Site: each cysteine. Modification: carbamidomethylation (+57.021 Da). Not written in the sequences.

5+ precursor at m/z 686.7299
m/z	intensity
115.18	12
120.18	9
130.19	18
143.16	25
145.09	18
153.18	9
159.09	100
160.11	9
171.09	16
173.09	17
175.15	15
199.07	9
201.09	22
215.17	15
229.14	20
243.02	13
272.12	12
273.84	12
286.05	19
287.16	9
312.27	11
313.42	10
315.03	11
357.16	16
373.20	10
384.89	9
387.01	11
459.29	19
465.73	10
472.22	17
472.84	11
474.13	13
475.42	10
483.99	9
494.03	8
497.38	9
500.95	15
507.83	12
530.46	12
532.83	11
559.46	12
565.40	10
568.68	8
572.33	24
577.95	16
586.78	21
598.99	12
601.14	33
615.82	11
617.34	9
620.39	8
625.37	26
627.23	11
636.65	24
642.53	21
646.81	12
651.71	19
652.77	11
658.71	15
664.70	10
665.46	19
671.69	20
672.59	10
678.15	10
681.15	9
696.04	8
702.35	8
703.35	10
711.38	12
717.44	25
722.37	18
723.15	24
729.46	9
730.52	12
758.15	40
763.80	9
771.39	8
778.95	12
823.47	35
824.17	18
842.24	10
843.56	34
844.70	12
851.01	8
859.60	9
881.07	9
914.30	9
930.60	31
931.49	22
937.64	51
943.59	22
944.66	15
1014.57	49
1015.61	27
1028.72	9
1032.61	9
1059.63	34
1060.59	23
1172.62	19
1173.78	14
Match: TALDRGDVDAWAGLDPMMAAAEIESGDVLFHR - near certain, 99%
Calculated mass: 3428.6129 Da
Error: +0.1 ppm
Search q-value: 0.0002
Precursor neutral mass: 3428.613 Da
Residues the ladder does not order: T1-A2, L3-D7, V8-D9, G13-D15, P16-M17, A19-E22, G26-L29
Fragment ions: {"175.15": "y1+", "312.27": "y2+", "459.29": "y3+", "843.56": "y7+", "930.60": "y8+", "1059.63": "y9+", "1172.62": "y10+", "758.15": "y14++", "823.47": "y15++", "937.64": "y17++", "173.09": "b2+", "729.46": "b7+", "943.59": "b9+", "1014.57": "b10+", "507.83": "b10++", "601.14": "b11++", "636.65": "b12++", "778.95": "b15++", "120.18": "imm(F)", "159.09": "imm(W)", "844.70": "y7+ iso1", "931.49": "y8+ iso1", "944.66": "b9+ iso1", "1015.61": "b10+ iso1", "1060.59": "y9+ iso1", "1173.78": "y10+ iso1"}

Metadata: organism=Methylorubrum extorquens PA1. The protease used was trypsin. MS2 spectra: HCD, acquired on Orbitrap Fusion. Fragment tolerance: 0.5 m/z.